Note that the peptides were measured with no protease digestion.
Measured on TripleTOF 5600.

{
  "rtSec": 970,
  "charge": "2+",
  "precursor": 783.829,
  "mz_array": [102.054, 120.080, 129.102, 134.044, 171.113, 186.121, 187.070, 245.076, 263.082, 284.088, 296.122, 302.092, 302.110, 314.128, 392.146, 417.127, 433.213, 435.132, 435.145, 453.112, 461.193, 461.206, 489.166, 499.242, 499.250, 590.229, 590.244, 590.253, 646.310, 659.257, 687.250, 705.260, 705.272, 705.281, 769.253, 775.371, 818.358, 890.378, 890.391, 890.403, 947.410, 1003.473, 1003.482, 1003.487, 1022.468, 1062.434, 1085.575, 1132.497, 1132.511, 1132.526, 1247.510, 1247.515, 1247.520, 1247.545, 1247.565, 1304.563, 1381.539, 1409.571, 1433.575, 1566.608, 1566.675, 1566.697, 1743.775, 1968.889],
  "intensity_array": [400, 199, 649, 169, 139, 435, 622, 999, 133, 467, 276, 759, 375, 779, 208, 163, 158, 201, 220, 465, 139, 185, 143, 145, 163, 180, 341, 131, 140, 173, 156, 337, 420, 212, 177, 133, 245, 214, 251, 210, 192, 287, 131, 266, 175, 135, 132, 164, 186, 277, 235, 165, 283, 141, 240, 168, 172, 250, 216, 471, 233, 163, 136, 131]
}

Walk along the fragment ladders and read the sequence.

Neutral precursor mass: 1565.643 Da, from m/z 783.829 at charge 2+.

y ions read from the C-terminal end; the starting point is water plus a proton (19.018):
y1 134.044: +115.026 = D
y? 435.132: +301.088 = possibly D + W
y? 1381.539: +946.407 = an unread stretch
Interval from the last y ion to the full peptide (MH+): 185.11 = possibly G + K

b ions in order from the N-terminus, measured from a proton (1.007):
b2 186.121: +185.114 = possibly G + K
b? 499.250: +313.129 = an unread stretch
b? 646.310: +147.060 = F
b? 775.371: +129.061 = E
b? 890.391: +115.020 = D
b? 1003.473: +113.082 = L/I
b? 1132.511: +129.038 = E
b? 1247.545: +115.034 = D
b? 1304.563: +57.018 = G
Whole peptide (MH+, less water) minus the last b ion: 244.08 = possibly D + E, or M(+15.99) + P

Between the cleavages of b 1304.563 and y 134.044, by the precursor mass: 129.05 = E

Reading, N- to C-terminus: [185.114][313.129]FEDLEDGED (unresolved stretches are given as masses). I and L are not distinguished.

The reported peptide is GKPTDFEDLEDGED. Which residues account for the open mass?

185.114: GK, 185.116 by calculation
313.129: PTD, 313.127 by calculation
The peptide's calculated mass is 1565.637 Da.

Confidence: 0.99
Peak assignments:
134.044: y(1)
435.132: y(4)
1381.539: y(12)
186.121: b(2)
499.250: b(5)
646.310: b(6)
775.371: b(7)
890.391: b(8)
1003.473: b(9)
1132.511: b(10)
1247.545: b(11)
1304.563: b(12)
245.076: y(2)-18
417.127: y(4)-18
659.257: y(6)-18
392.146: int(DFE)
461.206: int(PTDF)
590.244: int(PTDFE)
705.272: int(PTDFED)
102.054: imm E
120.080: imm F